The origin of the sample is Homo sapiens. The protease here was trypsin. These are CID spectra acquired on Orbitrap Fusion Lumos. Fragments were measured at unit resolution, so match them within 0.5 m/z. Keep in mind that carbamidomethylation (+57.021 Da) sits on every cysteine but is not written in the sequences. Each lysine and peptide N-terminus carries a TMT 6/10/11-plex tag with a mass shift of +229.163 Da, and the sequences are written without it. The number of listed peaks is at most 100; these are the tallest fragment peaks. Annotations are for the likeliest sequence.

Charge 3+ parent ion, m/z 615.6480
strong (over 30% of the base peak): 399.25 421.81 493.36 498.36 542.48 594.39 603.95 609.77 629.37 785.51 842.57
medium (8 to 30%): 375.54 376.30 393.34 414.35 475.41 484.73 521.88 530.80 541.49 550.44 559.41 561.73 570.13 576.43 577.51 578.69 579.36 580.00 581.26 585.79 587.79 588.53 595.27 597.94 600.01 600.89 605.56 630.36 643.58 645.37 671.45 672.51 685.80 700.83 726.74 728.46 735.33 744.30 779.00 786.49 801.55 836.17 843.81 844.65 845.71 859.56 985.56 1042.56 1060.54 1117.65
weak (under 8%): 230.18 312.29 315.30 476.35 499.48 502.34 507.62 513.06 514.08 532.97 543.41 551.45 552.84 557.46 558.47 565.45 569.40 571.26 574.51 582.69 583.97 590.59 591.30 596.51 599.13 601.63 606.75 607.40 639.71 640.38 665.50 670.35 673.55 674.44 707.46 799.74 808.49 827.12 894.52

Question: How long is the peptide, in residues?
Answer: Residue count: 14.

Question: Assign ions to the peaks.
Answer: y5 = 629.37, b6 = 842.57, y7 or b5 = 785.51, y8-H2O^2 = 493.36, b6^2 = 421.81, b3 = 542.48, y3 = 399.25, precursor-H2O^3 = 609.77, y4 = 498.36, b4 = 671.45, b8-H2O^2 = 550.44, b7-H2O^2 or y9-H2O^2 = 521.88, b9-H2O^2 = 600.01, y8-H2O = 985.56, b2 = 414.35, y7^2 or b5^2 = 393.34, y9^2 or b7^2 = 530.80, b8^2 = 559.41, b7-H2O or y9-H2O = 1042.56, b8 = 1117.65, y6 = 728.46, y10^2 = 587.79, y9 or b7 = 1060.54, b4 iso1 = 672.51, b13^2 = 836.17, y5 iso1 = 630.36, y8^2 = 502.34, y4 iso1 = 499.48, y2 = 312.29, b3 iso1 = 543.41

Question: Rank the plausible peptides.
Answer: LAQENGW[Dioxidation]GVMVSHR
Reliability: 90%
Not ruled out: n/a

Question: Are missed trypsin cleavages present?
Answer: The peptide contains none.

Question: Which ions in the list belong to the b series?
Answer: b2, b3, b4, b6, b8 and b13.